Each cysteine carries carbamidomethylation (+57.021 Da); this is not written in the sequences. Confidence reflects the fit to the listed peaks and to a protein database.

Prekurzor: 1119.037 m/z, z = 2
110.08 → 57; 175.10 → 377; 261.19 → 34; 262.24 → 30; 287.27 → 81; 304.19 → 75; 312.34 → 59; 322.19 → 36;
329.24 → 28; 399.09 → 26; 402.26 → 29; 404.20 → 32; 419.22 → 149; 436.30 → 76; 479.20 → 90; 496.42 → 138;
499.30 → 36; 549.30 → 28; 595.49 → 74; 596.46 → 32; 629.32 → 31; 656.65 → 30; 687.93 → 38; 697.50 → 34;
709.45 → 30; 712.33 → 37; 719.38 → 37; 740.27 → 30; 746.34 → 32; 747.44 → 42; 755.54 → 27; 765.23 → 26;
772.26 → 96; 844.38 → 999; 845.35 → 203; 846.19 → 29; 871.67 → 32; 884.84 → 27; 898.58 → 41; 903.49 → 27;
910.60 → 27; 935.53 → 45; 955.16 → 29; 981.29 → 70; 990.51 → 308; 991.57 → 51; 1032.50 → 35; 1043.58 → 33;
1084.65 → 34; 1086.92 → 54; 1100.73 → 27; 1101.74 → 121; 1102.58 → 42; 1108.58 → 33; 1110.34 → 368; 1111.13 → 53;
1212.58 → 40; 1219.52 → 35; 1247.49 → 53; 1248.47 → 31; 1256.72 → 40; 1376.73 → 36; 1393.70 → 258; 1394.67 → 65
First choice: FRDYFDHHEPIANVPSHR, probability 99%
Elemental formula: C101H141N31O28
Calculated mass: 2236.0562 Da
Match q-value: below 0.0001
What each peak is:
110.08	H immonium
175.10	y1
287.27	b2-NH3
304.19	b2
399.09	y3
402.26	b3-NH3
419.22	b3
479.20	y4-NH3
496.42	y4
595.49	y5
596.46	y5 isotope
697.50	y12++
709.45	y6
712.33	b5-NH3
844.38	b6
845.35	b6 isotope
981.29	b7
990.51	y9
991.57	y9 isotope
1101.74	y10-H2O
1110.34	precursor-H2O++
1219.52	a9
1247.49	b9
1248.47	b9 isotope
1256.72	y11
1376.73	y12-NH3
1393.70	y12
1394.67	y12 isotope

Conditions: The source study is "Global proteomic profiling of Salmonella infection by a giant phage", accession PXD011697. In terms of species, the sample is from Salmonella phage SPN3US. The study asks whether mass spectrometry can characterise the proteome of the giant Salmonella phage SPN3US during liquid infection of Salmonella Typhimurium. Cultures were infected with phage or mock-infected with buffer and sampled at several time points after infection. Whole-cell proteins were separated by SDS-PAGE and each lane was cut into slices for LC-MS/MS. Conditions of this sample: material: cells; medium: M9CA medium with glucose. The proteins had been digested by trypsin. The instrument used was Orbitrap Fusion Lumos. Low-resolution MS/MS; allow 0.5 m/z on fragment masses.